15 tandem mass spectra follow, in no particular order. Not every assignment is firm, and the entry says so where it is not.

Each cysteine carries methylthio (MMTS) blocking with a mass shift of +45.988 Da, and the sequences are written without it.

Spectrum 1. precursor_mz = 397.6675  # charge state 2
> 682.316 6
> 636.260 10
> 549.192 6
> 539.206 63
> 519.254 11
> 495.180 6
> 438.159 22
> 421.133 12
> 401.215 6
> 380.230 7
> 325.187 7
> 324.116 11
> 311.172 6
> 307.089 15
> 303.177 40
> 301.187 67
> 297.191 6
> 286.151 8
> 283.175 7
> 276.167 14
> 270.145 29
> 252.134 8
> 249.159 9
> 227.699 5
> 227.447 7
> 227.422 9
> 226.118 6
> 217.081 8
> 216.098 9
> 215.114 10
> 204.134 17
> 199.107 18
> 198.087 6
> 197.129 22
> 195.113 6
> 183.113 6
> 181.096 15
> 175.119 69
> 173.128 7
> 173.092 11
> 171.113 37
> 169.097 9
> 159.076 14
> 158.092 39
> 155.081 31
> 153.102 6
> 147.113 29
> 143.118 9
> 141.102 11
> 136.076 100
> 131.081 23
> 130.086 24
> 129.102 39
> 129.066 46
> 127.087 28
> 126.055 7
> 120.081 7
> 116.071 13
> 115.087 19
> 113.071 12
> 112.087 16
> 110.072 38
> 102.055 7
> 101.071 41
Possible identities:
1. TGPTNCR: 0.99
Error: -0.8 ppm
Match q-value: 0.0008
Annotation: 112.09 imm R-NH3 | 131.08 a2 | 158.09 y1-NH3 | 159.08 b2 | 175.12 y1 | 307.09 y2-NH3 | 324.12 y2 | 421.13 y3-NH3 | 438.16 y3 | 539.21 y4 | 636.26 y5

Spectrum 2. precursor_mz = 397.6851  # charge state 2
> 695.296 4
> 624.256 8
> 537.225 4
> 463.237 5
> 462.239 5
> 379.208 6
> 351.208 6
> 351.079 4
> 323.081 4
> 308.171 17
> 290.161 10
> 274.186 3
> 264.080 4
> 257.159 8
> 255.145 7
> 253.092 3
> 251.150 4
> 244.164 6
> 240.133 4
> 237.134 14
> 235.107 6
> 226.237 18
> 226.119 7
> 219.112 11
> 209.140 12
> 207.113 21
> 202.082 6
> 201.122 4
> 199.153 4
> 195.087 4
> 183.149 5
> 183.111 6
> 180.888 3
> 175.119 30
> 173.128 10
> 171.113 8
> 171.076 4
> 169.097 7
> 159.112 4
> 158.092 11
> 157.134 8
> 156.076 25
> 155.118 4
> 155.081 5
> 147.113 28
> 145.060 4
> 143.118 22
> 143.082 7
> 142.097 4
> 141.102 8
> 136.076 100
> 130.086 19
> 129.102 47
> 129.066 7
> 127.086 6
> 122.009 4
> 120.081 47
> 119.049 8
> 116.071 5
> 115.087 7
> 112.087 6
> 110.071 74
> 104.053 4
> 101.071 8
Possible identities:
1. VASGGCVR: 0.80
Annotation: 112.09 imm R-NH3 | 143.12 a2 | 158.09 y1-NH3 | 171.11 b2 | 175.12 y1 | 240.13 b3-H2O | 257.16 y2-NH3 | 274.19 y2 | 537.23 y5 | 624.26 y6 | 695.30 y7

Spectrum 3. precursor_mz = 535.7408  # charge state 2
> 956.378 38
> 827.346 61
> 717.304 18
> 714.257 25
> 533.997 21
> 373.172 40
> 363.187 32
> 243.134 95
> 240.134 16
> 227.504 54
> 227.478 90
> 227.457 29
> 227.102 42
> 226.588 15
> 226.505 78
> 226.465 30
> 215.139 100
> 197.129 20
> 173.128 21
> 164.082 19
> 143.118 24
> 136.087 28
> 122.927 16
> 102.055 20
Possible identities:
1. IELCAMSEK with an M+1 precursor: 0.99
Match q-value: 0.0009
Annotation: 102.06 imm E | 215.14 a2 | 243.13 b2 | 363.19 y3 | 714.26 y6 | 827.35 y7 | 956.38 y8

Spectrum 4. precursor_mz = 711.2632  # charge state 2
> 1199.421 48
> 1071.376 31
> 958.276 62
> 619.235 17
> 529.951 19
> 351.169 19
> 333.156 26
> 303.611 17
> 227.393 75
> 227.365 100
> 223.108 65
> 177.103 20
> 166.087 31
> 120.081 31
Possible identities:
1. KEAESCDCLQGF: 0.90
Error: -0.9 ppm
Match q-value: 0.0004
Annotation: 120.08 imm F | 166.09 y1 | 223.11 y2 | 333.16 y3-H2O | 351.17 y3 | 958.28 b8 | 1071.38 b9 | 1199.42 b10

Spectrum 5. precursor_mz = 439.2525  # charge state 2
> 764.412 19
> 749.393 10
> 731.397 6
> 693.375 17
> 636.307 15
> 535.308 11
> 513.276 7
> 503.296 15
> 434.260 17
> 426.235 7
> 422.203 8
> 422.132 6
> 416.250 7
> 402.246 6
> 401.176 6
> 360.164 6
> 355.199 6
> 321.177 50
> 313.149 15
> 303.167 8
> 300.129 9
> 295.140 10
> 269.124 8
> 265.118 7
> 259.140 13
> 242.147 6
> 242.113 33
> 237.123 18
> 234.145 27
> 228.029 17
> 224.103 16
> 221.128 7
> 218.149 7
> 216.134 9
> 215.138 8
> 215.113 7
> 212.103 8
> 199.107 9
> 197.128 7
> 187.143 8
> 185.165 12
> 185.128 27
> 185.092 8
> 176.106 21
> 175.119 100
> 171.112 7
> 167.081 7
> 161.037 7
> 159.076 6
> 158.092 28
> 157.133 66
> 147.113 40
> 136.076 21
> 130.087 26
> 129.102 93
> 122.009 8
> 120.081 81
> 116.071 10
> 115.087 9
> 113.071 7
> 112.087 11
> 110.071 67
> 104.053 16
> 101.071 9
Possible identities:
1. IAGTTLSSK: 0.99
Error: -1.4 ppm
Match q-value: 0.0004
Annotation: 129.10 y1-H2O | 130.09 y1-NH3 | 147.11 y1 | 157.13 a2 | 185.13 b2 | 216.13 y2-H2O | 234.15 y2 | 242.15 b3 | 303.17 y3-H2O | 321.18 y3 | 416.25 y4-H2O | 426.24 b5-H2O | 434.26 y4 | 535.31 y5 | 693.38 y7 | 731.40 b8 | 764.41 y8

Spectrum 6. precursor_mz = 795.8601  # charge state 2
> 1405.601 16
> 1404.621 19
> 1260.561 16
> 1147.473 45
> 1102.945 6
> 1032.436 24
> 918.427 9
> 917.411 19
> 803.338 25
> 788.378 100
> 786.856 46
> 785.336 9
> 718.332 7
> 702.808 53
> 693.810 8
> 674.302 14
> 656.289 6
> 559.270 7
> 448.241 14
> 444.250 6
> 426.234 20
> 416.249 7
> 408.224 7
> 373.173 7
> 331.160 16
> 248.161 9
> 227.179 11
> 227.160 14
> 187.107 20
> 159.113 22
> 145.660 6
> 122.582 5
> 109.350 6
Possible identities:
1. SVGSLDDEPGGEAETK: 0.99
Error: -0.0 ppm
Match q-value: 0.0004
Annotation: 159.11 a2 | 187.11 b2 | 248.16 y2 | 331.16 b4 | 373.17 int(GSLD) | 416.25 a5 | 426.23 b5-H2O | 444.25 b5 | 448.24 y4 | 559.27 b6 | 656.29 b7-H2O | 674.30 b7 | 693.81 y14-H2O++ | 702.81 y14++ | 785.34 b8-H2O | 786.86 prec-H2O++ | 788.38 y8 | 803.34 b8 | 917.41 y9 | 1032.44 y10 | 1147.47 y11 | 1260.56 y12 | 1404.62 y14

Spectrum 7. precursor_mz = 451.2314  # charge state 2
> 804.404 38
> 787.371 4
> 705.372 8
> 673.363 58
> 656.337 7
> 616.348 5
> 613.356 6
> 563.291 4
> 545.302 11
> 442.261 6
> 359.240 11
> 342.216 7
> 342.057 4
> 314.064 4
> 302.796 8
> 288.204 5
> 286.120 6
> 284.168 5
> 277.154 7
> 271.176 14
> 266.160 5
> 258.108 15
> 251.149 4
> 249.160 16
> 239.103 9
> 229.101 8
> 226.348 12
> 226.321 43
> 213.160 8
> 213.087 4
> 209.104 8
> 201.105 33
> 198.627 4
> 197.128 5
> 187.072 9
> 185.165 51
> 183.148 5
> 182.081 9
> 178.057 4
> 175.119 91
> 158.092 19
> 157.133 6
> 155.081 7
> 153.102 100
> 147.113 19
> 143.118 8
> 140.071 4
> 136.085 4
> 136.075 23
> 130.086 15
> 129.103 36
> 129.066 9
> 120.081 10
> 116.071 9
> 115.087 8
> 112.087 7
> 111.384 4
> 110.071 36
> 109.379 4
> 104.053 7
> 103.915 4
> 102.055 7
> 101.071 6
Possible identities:
1. PMGAGEALR: 0.99
Error: -0.5 ppm
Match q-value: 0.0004
Annotation: 102.06 imm E | 104.05 imm M | 112.09 imm R-NH3 | 158.09 y1-NH3 | 175.12 y1 | 201.11 a2 | 229.10 b2 | 258.11 int(AGE) | 271.18 y2-NH3 | 286.12 b3 | 288.20 y2 | 342.22 y3-NH3 | 359.24 y3 | 545.30 y5 | 616.35 y6 | 656.34 y7-NH3 | 673.36 y7 | 787.37 y8-NH3 | 804.40 y8

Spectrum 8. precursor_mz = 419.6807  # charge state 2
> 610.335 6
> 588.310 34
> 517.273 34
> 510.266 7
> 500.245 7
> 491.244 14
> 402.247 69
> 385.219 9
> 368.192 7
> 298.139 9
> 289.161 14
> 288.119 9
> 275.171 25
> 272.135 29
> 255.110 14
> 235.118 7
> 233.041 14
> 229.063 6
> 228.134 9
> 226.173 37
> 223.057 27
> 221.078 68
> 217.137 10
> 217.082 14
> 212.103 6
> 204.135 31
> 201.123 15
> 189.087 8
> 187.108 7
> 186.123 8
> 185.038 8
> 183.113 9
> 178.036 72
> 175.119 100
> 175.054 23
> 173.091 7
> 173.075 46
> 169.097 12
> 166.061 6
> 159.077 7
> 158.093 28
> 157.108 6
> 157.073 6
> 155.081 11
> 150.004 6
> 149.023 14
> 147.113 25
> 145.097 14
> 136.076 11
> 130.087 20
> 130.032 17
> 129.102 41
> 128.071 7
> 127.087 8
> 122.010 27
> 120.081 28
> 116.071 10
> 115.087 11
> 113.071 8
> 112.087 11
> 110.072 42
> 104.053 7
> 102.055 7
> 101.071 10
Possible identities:
1. CTADLNR: 0.99
Error: -0.5 ppm
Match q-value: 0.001
Annotation: 112.09 imm R-NH3 | 122.01 a1 | 157.11 y1-H2O | 158.09 y1-NH3 | 175.12 y1 | 223.06 a2 | 233.04 b2-H2O | 272.14 y2-NH3 | 288.12 int(TAD) | 289.16 y2 | 385.22 y3-NH3 | 402.25 y3 | 500.25 y4-NH3 | 517.27 y4 | 588.31 y5

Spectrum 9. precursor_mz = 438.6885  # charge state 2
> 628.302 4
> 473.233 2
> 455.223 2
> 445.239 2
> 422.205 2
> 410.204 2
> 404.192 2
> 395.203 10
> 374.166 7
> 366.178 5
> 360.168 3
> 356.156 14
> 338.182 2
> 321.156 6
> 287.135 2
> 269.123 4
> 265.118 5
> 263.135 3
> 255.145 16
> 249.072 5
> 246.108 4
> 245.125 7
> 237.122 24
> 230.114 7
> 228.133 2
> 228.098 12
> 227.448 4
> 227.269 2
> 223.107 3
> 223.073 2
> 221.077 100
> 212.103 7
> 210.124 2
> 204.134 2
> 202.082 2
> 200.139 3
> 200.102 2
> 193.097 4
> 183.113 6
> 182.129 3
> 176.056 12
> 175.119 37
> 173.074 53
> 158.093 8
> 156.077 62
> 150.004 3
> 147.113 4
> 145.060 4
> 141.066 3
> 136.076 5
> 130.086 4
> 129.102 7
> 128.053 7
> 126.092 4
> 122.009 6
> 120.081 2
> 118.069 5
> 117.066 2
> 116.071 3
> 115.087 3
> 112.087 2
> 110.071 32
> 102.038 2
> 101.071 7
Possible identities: not identified

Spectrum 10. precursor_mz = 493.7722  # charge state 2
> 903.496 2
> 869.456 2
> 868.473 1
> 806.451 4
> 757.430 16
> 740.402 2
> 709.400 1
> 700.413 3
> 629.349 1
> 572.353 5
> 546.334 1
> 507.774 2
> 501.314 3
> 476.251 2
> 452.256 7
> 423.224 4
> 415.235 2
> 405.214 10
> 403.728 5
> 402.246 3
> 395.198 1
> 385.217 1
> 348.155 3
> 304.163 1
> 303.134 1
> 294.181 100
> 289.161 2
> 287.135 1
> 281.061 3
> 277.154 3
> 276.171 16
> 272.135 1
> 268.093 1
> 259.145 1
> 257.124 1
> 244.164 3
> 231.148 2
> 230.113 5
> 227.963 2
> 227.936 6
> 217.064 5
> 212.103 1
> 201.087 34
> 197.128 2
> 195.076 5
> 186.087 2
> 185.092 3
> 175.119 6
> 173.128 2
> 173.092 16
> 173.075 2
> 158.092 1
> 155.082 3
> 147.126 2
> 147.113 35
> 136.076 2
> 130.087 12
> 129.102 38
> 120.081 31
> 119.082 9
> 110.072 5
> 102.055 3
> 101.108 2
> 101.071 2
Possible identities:
1. TQGQAVLNR: 0.90
Error: -0.7 ppm
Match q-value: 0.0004
Annotation: 101.07 imm Q | 158.09 y1-NH3 | 175.12 y1 | 212.10 b2-H2O | 230.11 b2 | 272.14 y2-NH3 | 287.14 b3 | 289.16 y2 | 385.22 y3-NH3 | 402.25 y3 | 501.31 y4 | 572.35 y5 | 700.41 y6 | 740.40 y7-NH3 | 757.43 y7 | 868.47 y8-NH3

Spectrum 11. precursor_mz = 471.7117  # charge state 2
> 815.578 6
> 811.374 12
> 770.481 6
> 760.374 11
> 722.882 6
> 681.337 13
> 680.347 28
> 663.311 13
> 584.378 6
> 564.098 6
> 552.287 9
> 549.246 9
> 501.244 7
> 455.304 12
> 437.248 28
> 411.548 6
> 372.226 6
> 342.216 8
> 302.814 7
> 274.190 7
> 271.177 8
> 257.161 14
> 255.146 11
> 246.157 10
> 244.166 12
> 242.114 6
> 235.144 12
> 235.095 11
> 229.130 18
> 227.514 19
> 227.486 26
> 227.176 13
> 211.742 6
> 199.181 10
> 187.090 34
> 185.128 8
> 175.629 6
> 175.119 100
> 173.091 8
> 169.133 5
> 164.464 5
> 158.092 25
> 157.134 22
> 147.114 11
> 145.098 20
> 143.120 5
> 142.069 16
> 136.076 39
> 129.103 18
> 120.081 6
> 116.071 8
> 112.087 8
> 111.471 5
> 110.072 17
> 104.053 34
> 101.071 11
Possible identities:
1. MMQDYVR: 0.99
Error: -1.1 ppm
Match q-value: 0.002
Annotation: 101.07 imm Q | 104.05 imm M | 112.09 imm R-NH3 | 136.08 imm Y | 158.09 y1-NH3 | 175.12 y1 | 235.10 a2 | 257.16 y2-NH3 | 274.19 y2 | 437.25 y3 | 552.29 y4 | 663.31 y5-NH3 | 680.35 y5 | 811.37 y6

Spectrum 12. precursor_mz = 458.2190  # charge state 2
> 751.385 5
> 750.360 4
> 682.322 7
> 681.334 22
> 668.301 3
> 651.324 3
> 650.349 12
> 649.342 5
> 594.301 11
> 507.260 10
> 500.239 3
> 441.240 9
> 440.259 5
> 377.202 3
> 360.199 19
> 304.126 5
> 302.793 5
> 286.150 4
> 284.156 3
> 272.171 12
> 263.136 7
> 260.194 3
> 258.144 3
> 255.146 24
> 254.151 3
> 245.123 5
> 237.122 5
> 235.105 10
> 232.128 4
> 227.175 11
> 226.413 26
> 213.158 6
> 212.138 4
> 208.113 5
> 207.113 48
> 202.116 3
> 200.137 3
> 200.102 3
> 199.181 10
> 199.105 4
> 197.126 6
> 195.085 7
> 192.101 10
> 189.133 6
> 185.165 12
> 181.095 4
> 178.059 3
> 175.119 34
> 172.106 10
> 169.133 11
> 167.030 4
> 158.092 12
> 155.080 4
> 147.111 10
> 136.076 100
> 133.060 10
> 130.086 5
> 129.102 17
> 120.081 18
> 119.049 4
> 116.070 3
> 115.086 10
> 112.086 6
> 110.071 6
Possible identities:
1. AYSSFGGGR(+14.02): 0.80
Annotation: 120.08 imm F | 136.08 imm Y | 172.11 y1-NH3 | 189.13 y1 | 207.11 a2 | 235.11 b2 | 286.15 y3-NH3 | 304.13 b3-H2O | 360.20 y4 | 507.26 y5 | 594.30 y6 | 681.33 y7

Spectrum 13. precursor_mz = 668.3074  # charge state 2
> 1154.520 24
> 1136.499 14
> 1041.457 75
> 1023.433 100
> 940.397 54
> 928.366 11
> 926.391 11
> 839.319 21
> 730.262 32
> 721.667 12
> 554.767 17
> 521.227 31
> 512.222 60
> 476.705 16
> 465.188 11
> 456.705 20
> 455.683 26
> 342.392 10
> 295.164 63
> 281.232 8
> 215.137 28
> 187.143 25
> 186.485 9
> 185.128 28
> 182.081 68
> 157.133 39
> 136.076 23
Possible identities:
1. ALGSDHCPITLY: 0.90
Error: +0.3 ppm
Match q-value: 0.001
Annotation: 136.08 imm Y | 157.13 a2 | 182.08 y1 | 185.13 b2 | 187.14 int(IT-CO) | 215.14 int(IT) | 295.16 y2 | 512.22 b10-H2O++ | 521.23 b10++ | 730.26 b7 | 940.40 b9 | 1023.43 b10-H2O | 1154.52 b11

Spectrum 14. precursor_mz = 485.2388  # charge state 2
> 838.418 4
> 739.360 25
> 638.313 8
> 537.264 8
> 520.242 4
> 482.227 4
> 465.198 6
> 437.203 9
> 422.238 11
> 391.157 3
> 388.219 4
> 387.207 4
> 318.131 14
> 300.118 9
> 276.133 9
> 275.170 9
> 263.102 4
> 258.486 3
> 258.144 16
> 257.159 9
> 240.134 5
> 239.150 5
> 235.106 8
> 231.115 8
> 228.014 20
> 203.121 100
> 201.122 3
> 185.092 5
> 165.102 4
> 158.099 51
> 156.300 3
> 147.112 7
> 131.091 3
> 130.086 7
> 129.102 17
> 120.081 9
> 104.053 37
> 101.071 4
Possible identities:
1. MVTTDFQK: 0.99
Error: -0.7 ppm
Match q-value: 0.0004
Annotation: 101.07 imm Q | 104.05 imm M | 120.08 imm F | 129.10 y1-H2O | 130.09 y1-NH3 | 147.11 y1 | 201.12 int(VT) | 203.12 a2 | 231.12 b2 | 235.11 int(DF-CO) | 257.16 y2-H2O | 258.14 y2-NH3 | 263.10 int(DF) | 275.17 y2 | 276.13 int(FQ) | 391.16 int(DFQ) | 422.24 y3 | 465.20 int(TTDF) | 520.24 y4-NH3 | 537.26 y4 | 638.31 y5 | 739.36 y6

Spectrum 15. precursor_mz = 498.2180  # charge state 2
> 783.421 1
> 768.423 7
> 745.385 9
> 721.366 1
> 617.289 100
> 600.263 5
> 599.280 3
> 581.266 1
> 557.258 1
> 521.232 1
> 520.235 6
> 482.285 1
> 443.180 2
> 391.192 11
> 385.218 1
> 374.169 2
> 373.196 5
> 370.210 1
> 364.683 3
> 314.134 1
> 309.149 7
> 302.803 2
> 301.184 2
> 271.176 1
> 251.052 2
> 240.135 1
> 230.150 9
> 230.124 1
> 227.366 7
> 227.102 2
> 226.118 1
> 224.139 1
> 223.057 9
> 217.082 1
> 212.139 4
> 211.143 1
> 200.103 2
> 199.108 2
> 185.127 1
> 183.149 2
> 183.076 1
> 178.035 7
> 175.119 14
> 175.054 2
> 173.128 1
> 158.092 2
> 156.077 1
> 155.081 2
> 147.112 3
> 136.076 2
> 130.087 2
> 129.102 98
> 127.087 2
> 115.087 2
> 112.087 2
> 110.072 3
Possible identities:
1. CTKPESER: 0.99
Error: +0.2 ppm
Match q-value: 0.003
Annotation: 112.09 imm R-NH3 | 158.09 y1-NH3 | 175.12 y1 | 199.11 int(PE-CO) | 212.14 int(TK-H2O) | 217.08 int(ES) | 223.06 a2 | 227.10 int(PE) | 230.15 int(TK) | 251.05 b2 | 309.15 y5++ | 314.13 int(PES) | 364.68 y6-NH3++ | 373.20 y6++ | 374.17 y3-NH3 | 391.19 y3 | 443.18 int(PESE) | 520.24 y4 | 599.28 y5-H2O | 600.26 y5-NH3 | 617.29 y5 | 745.39 y6

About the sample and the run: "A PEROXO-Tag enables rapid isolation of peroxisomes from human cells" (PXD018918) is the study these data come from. Biological source: Homo sapiens. Recorded for this sample: strain: HEK293T; material: whole-cell lysate; extract: none (whole-cell digest); pool: Control-PEROXO and HA-PEROXO cells combined, high pH fractionated. The digest was prepared with trypsin. Spectra were acquired on Q Exactive HF-X.